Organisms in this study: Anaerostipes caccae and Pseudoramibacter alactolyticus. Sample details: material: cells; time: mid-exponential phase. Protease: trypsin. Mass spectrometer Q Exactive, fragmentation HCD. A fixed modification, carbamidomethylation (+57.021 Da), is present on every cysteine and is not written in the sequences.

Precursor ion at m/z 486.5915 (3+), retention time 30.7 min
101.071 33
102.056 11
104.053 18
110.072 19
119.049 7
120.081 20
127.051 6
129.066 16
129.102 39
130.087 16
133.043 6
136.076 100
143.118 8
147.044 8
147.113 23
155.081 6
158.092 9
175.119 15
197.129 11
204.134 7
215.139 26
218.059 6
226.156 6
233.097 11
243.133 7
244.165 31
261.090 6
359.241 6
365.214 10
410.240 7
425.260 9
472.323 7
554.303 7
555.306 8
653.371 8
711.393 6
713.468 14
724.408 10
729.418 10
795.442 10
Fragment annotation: 110.072 immonium H, 129.102 y1-H2O, 130.087 y1-NH3, 133.043 immonium C(cam), 136.076 immonium Y, 147.113 y1, 226.156 y2-H2O, 244.165 y2
Best hit: YGCINVHGSLLPK - tentative
Observed mass: 1456.753 Da